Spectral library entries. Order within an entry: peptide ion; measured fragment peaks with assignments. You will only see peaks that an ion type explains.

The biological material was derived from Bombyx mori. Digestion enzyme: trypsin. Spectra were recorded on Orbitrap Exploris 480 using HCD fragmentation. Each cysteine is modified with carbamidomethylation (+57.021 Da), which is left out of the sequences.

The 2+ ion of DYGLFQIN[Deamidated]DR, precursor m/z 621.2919
136.076	0.38 "imm Y"
175.119	0.34 "y1"
251.103	1.00 "a2"
276.135	0.06 "int(FQ)"
279.098	0.28 "b2"
290.147	0.24 "y2"
336.120	0.38 "b3"
405.173	0.07 "y3"
518.258	0.11 "y4"
646.317	0.18 "y5"
793.386	0.50 "y6"
906.468	0.07 "y7"
963.492	0.34 "y8"
Match confidence: high, 99%

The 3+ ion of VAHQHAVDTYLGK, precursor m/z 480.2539
171.113	0.32 "b2"
186.124	0.31 "y2-H2O"
204.135	1.00 "y2"
287.149	0.54 "b5²⁺"
308.173	0.16 "b3"
317.219	0.44 "y3"
322.668	0.44 "b6²⁺"
337.163	0.22 "int(AHQ)"
429.716	0.27 "b8²⁺"
471.234	0.16 "b9-H2O²⁺"
474.223	0.23 "int(AHQH)"
573.291	0.30 "b5"
644.329	0.23 "b6"
696.359	0.49 "y6"
795.426	0.27 "y7"
866.468	0.18 "y8"
1003.521	0.20 "y9"
Match confidence: high, 99%

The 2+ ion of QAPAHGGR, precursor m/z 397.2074
84.045	0.36 "imm Q-NH3"
110.071	0.55 "imm H"
172.108	0.34 "a2"
175.120	0.30 "y1"
182.093	0.26 "b2-H2O"
200.104	0.11 "b2"
213.615	0.39 "y4²⁺"
289.163	0.31 "y3"
297.660	0.45 "y6²⁺"
388.202	0.13 "p-H2O²⁺"
388.696	0.28 "p-NH3²⁺"
426.222	0.29 "y4"
497.260	0.23 "y5"
594.312	1.00 "y6"
Match confidence: high, 99%

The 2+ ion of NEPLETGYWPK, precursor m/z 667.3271
147.113	0.41 "y1"
159.092	0.27 "imm W"
183.150	1.00 "int(PL-CO)"
211.145	0.44 "int(PL)"
215.140	0.21 "int(LE-CO)"
216.098	0.93 "a2"
226.083	0.34 "b2-H2O"
243.136	0.16 "int(LE)"
244.094	0.37 "b2"
244.166	0.94 "y2"
340.188	0.28 "int(EPL)"
430.247	0.29 "y3"
545.784	0.37 "y9²⁺"
650.337	0.23 "y5"
661.322	0.19 "int(PLETGY)"
751.379	0.39 "y6"
880.423	0.66 "y7"
993.507	0.41 "y8"
1090.560	0.68 "y9"
Match confidence: high, 99%

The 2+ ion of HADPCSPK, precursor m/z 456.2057
101.107	0.18 "imm K"
110.071	0.97 "imm H"
129.103	1.00 "y1-H2O"
130.086	0.15 "y1-NH3"
147.113	0.36 "y1"
181.108	0.13 "a2"
209.102	0.17 "b2"
226.154	0.21 "y2-H2O"
244.166	0.84 "y2"
306.120	0.09 "b3-H2O"
324.132	0.25 "b3"
331.199	0.09 "y3"
588.287	0.27 "y5"
774.346	0.10 "y7"
Match confidence: high, 99%